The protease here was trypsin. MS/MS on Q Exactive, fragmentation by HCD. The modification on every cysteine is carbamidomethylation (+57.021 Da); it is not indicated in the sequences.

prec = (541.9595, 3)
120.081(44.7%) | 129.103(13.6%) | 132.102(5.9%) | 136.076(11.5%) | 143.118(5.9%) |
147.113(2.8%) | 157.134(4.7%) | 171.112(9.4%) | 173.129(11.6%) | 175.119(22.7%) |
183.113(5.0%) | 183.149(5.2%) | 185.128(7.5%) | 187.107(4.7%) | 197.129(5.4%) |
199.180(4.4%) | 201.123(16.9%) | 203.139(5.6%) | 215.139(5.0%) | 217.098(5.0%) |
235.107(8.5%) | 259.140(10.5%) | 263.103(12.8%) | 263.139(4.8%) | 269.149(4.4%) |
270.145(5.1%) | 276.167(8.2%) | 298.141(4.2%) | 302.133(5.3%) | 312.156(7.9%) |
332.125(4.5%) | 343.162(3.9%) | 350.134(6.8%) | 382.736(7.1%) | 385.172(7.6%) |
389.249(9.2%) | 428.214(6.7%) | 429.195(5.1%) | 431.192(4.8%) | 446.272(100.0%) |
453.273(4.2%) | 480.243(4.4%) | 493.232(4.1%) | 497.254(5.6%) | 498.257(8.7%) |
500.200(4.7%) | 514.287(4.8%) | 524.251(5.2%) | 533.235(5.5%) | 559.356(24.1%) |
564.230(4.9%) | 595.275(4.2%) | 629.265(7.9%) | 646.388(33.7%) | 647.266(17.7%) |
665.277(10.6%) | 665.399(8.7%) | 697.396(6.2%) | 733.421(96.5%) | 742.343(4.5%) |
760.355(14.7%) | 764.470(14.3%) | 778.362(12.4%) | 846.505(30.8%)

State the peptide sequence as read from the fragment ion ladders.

The neutral mass calculated from the precursor m/z 541.9595 and charge 3+ is 1622.857 Da.

y series, read from the C-terminus, starting from water plus a proton (19.018):
y1 175.119: +156.101 = R
y2 276.167: +101.048 = T
y3 389.249: +113.082 = L/I
y4 446.272: +57.023 = G
y5 559.356: +113.084 = L/I
y6 646.388: +87.032 = S
y7 733.421: +87.033 = S
y8 846.505: +113.084 = L/I
Mass difference, last y ion to MH+: 777.36 = an open gap

The b series goes from the N-terminus, and its starting value is a proton (1.007):
b2 263.103: +262.096 = a gap (could be D + F, or M + M, in either order)
b3 350.134: +87.031 = S
b5 564.230: +214.096 = a gap (could be D + V, in either order)
b6 665.277: +101.047 = T
b7 778.362: +113.085 = L/I

So far the sequence reads <gap 262.096>S<gap 214.096>TLLSSLGLTR, with masses in place of the unread parts. L stands for leucine or isoleucine, which have the same mass.

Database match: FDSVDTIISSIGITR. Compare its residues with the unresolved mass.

FD accounts for the 262.096 gap (calc. 262.095).
VD accounts for the 214.096 gap (calc. 214.095).
Calculated mass 1622.852 Da; observed 1622.857 Da.

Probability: 0.99
Peak annotations: y1 +R at 175.12, y2 +T at 276.17, y3 +I at 389.25, y4 +G at 446.27, y5 +I at 559.36, y6 +S at 646.39, y7 +S at 733.42, y8 +I at 846.51, b2 +FD at 263.10, b3 +S at 350.13, b5 +VD at 564.23, b6 +T at 665.28, b7 +I at 778.36, y2-NH3 at 259.14, b3-H2O at 332.13, b4-H2O at 431.19, b6-H2O at 647.27, b7-H2O at 760.36, a2 at 235.11, int IG-CO at 143.12, int IG at 171.11, int IS-CO at 173.13, int IS-H2O at 183.11, int SV at 187.11, int TI-H2O at 197.13, int IS at 201.12, int TI at 215.14, int DSV at 302.13, immonium F at 120.08